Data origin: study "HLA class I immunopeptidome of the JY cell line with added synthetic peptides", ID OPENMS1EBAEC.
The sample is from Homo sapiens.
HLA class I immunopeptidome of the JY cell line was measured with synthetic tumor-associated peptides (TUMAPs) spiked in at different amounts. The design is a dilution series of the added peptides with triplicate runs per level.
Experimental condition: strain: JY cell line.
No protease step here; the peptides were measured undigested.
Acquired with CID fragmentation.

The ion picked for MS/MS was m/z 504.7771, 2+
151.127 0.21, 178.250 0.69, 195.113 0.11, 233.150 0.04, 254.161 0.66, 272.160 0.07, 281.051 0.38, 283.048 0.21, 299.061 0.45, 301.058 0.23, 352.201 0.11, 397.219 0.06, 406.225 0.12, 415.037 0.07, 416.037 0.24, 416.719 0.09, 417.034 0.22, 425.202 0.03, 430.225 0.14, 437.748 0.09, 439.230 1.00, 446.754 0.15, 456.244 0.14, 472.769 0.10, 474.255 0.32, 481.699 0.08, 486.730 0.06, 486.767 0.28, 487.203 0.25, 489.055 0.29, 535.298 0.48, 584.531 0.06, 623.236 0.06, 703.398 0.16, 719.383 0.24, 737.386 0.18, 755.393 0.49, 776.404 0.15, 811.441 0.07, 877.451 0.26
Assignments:
int(PP): 195.113
y(2): 233.150
b(2): 254.161
y(3)-H2O: 272.160
b(9)-H2O++: 430.225
b(9)++: 439.230
y(5)-H2O: 456.244
y(5): 474.255
b(5): 535.298
b(7): 719.383
y(8)-H2O: 737.386
y(8): 755.393
b(8): 776.404
b(9): 877.451
First choice: RPPPSPSGTL (50%); RPPPSPSGTI (50%)
Leucine and isoleucine cannot be told apart here.